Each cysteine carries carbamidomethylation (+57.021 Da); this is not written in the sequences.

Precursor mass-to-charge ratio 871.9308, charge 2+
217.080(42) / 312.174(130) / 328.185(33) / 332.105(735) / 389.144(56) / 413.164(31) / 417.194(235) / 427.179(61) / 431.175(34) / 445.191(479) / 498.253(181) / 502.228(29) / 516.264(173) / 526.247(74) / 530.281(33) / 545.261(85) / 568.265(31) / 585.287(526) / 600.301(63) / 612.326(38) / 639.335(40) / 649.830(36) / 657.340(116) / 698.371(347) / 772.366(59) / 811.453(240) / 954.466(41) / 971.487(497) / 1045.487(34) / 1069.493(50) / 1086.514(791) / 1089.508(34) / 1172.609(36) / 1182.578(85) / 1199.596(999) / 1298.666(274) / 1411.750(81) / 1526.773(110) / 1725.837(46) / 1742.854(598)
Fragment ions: 312.174 is y2 +HR, 498.253 is y3 +W, 585.287 is y4 +S, 698.371 is y5 +L, 811.453 is y6 +L, 971.487 is y7 +C, 1086.514 is y8 +D, 1199.596 is y9 +L, 600.301 is y9^2, 1298.666 is y10 +V, 649.830 is y10^2, 1411.750 is y11 +L, 1526.773 is y12 +D, 217.080 is b2 +SE, 332.105 is b3 +D, 445.191 is b4 +L, 657.340 is b6 +VL, 772.366 is b7 +D, 1045.487 is b9 +CL, 568.265 is y4-NH3, 954.466 is y7-NH3, 1069.493 is y8-NH3, 1182.578 is y9-NH3, 427.179 is b4-H2O, 526.247 is b5-H2O, 639.335 is b6-H2O, 417.194 is a4, 1742.854 is precursor, 328.185 is internal DLV, 389.144 is internal LDC, 502.228 is internal LDCL
What it could be:
1. SEDLVLDCLLSWHR (near certain)
PTMs: only the fixed ones
Molecular formula: C76H119N21O24S
Calculated mass: 1741.8458 Da
Mass error: +0.7 ppm
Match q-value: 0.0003
Protein: Izumo sperm-egg fusion protein 1 (Izumo1, Q9D9J7)
Location: 175-188
Taxon: Mus musculus
Stretches of unproven order: S1-E2, H13-R14

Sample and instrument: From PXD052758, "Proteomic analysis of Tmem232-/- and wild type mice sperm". In terms of species, the sample is from Mus musculus. Experimental condition: material: sperm from caudal epididymis; time: 8 weeks old; multiplexed genotypes: Tmem232 knockout and wild type. Enzymatic digestion was performed using trypsin. The mass spectrometer used for acquisition was timsTOF Pro. Peaks come from MaxQuant's processed lists, in which most multiply charged fragments are given as 1+.